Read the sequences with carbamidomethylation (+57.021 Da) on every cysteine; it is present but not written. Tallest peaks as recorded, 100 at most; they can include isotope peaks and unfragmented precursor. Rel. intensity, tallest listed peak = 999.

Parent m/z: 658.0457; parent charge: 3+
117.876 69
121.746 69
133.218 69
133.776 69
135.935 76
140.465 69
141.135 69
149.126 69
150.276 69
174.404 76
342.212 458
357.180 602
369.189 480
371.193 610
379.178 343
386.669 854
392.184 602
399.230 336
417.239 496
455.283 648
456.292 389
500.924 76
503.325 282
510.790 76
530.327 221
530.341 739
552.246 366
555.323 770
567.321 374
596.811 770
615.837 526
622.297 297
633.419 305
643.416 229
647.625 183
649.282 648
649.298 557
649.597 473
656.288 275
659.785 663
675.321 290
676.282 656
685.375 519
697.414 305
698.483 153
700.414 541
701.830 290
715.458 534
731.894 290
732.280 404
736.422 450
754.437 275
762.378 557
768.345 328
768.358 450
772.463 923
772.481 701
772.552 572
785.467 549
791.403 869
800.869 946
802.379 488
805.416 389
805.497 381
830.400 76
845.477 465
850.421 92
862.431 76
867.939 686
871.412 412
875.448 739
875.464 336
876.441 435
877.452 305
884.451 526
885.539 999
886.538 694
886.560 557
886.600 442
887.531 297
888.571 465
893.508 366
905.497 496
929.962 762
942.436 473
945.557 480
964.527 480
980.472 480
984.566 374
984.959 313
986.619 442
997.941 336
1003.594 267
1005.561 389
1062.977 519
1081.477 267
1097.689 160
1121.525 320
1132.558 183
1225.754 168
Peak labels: y3 417.239 | y4 530.327 | y5 643.416 | y6 772.463 | y7 885.539 | y9 1097.689 | y10 1225.754 | b4 455.283 | b7 875.448 | y3-H2O 399.230 | y6-H2O 754.437 | y7 M+1 886.538
Plausible peptides:
* LIDLYEQIVIELIELR (probable)
PTMs: none
Calculated monoisotopic mass: 1971.1292 Da
Error: -7.1 ppm
Matched intensity: 14%
Backbone bonds with an ion: 8 of 15
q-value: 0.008
Measured neutral mass: 1971.115 Da
Residues the ladder does not order: L1-L4, Y5-E6, I8-V9, E14-R16

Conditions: Source species: Adineta vaga. Sample details: material: whole animal soluble protein extract. Cleavage enzyme: trypsin. The instrument was timsTOF Pro.